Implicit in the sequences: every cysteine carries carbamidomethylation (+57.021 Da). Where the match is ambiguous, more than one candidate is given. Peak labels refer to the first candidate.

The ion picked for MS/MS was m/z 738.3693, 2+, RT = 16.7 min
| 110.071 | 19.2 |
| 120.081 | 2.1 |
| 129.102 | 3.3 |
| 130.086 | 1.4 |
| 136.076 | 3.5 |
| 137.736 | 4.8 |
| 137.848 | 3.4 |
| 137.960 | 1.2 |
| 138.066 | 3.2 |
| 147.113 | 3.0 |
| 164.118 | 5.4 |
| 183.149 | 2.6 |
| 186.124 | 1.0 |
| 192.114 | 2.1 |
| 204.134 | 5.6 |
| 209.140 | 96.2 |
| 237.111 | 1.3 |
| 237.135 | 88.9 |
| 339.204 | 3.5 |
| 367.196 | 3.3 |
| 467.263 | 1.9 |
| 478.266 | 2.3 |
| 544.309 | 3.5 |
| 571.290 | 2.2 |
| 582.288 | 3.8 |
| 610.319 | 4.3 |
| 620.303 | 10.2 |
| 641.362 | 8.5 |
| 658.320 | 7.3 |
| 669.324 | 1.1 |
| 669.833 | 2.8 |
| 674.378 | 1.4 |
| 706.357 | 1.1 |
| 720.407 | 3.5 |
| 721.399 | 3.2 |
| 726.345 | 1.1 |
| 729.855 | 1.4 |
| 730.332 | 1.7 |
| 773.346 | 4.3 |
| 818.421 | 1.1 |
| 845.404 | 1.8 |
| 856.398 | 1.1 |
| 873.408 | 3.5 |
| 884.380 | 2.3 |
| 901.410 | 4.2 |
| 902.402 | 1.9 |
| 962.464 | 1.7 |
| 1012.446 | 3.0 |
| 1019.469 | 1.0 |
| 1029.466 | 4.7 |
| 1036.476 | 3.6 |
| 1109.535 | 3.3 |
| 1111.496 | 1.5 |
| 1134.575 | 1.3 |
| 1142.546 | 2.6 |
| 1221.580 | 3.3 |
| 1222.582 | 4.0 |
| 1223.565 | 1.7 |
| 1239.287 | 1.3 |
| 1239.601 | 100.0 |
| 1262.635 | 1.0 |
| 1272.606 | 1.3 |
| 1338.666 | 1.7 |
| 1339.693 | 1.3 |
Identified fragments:
y1 +K 147.113
y2 +G 204.134
y3 +Y 367.196
y5 +GF 571.290
y6 +S 658.320
y7 +D 773.346
y8 +Q 901.410
y9 +Q 1029.466
y10 +L 1142.546
y11 +P 1239.601
y11 2+ 620.303
y12 +V 1338.666
y12 2+ 669.833
b2 +HV 237.135
b7 818.421
b9 +SG 962.464
b10 +F 1109.535
b11 +Y 1272.606
y1-H2O 129.102
y1-NH3 130.086
y2-H2O 186.124
y8-NH3 884.380
y9-NH3 1012.446
y11-H2O 1221.580
y11-NH3 1222.582
a2 209.140
prec-NH3 2+ 729.855
internal-PLQ 339.204
internal-PLQQ 467.263
internal-PLQQD 582.288
internal-PLQQDS 669.324
H immonium 110.071
F immonium 120.081
Y immonium 136.076
Putative peptide: HVPLQQDSGFYGK, 0.99
Elemental formula: C67H98N18O20 | Mass error: +2.4 ppm

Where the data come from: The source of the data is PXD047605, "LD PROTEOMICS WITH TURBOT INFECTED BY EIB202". In terms of species, the sample is from Scophthalmus maximus. Proteolysis: trypsin. Spectra from Q Exactive HF, fragmentation method HCD.